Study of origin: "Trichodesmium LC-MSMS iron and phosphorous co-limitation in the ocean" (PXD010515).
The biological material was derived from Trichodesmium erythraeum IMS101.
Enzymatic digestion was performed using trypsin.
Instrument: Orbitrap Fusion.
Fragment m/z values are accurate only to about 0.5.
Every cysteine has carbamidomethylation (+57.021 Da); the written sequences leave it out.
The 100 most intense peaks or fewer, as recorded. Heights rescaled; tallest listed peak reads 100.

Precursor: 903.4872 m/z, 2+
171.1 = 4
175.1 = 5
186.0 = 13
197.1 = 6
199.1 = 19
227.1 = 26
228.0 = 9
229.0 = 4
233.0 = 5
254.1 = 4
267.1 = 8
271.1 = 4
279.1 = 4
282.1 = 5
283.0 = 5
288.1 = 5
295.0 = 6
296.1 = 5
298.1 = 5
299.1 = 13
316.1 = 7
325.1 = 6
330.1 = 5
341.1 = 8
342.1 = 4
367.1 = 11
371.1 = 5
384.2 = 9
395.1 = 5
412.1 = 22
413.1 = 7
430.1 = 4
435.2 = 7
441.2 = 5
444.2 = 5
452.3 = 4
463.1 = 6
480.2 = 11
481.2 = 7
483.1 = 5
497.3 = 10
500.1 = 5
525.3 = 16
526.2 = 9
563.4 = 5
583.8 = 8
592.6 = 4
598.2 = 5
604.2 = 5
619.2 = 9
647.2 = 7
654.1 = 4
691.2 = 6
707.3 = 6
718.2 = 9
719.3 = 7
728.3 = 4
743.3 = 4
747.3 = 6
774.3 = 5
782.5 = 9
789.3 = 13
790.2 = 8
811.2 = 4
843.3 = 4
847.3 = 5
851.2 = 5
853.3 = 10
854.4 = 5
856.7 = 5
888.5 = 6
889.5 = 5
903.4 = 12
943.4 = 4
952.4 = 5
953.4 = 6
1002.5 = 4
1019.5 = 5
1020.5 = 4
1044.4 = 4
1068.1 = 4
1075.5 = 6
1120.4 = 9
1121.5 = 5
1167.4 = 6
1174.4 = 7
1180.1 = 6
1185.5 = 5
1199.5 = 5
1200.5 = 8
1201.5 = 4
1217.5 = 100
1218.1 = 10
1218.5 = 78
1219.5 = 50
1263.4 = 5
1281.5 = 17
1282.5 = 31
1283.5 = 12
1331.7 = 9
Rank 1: LLANIPTMVAAFELM(+15.99)R [near certain]
Elemental formula: C81H136N20O22S2
Precursor error: +1.1 ppm
Explained intensity: 22%
Bonds covered: 9 of 15
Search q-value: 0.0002
Organism: Trichodesmium erythraeum
Residues the ladder does not order: P6-M8, A11-E13, L14-M15
Fragment ions: 175.1 y1 | 435.2 y3 | 782.5 y6 | 853.3 y7 | 952.4 y8 | 1281.5 y11 | 227.1 b2 | 298.1 b3 | 412.1 b4 | 525.3 b5 | 953.4 b9 | 1167.4 y10-NH3 | 583.8 y10-H2O²⁺ | 1263.4 y11-H2O | 395.1 b4-NH3 | 604.2 b6-H2O | 199.1 a2 | 384.2 a4 | 497.3 a5 | 413.1 b4 isotope